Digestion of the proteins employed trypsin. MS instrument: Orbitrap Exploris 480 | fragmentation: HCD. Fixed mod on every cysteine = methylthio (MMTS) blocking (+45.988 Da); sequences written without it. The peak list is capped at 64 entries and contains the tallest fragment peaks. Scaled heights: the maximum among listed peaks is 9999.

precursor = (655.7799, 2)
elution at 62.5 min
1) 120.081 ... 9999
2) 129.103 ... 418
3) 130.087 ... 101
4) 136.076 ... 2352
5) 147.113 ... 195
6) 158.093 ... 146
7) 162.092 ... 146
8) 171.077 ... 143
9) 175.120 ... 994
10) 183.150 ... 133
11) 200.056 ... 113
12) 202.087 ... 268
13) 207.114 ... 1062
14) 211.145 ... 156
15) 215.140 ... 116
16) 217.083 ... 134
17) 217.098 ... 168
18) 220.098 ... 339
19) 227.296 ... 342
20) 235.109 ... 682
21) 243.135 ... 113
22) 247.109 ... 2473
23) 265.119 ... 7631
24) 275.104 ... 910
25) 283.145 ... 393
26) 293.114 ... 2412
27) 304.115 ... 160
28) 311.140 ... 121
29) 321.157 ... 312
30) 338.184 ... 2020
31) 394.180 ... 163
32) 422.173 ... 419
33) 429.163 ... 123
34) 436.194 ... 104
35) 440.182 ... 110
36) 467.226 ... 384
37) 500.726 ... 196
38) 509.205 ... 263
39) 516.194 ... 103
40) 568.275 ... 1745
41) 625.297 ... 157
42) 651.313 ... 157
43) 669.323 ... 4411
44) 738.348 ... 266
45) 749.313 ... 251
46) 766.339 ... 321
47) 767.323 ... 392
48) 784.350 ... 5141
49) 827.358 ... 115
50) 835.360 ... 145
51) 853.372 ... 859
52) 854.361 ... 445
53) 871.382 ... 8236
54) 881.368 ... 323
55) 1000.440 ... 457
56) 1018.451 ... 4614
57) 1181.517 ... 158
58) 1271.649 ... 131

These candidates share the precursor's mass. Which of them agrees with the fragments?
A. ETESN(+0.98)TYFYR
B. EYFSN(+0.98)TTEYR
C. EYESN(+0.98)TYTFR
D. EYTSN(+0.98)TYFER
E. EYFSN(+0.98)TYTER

It's B: EYFSN(+0.98)TTEYR.

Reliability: 99%
Peak identities:
m/z 120.081: immonium F
m/z 136.076: immonium Y
m/z 158.093: y1-NH3
m/z 175.120: y1
m/z 207.114: int FS-CO
m/z 217.083: int N(+0.98)T
m/z 217.098: int FS-H2O
m/z 235.109: int FS
m/z 265.119: a2
m/z 275.104: b2-H2O
m/z 283.145: int YF-CO
m/z 293.114: b2
m/z 304.115: int SN(+0.98)T
m/z 311.140: int YF
m/z 321.157: y2-NH3
m/z 338.184: y2
m/z 422.173: b3-H2O
m/z 436.194: y7²⁺
m/z 440.182: b3
m/z 467.226: y3
m/z 500.726: y8-H2O²⁺
m/z 509.205: b4-H2O
m/z 568.275: y4
m/z 651.313: y5-H2O
m/z 669.323: y5
m/z 766.339: y6-H2O
m/z 767.323: y6-NH3
m/z 784.350: y6
m/z 853.372: y7-H2O
m/z 854.361: y7-NH3
m/z 871.382: y7
m/z 1000.440: y8-H2O
m/z 1018.451: y8
m/z 1181.517: y9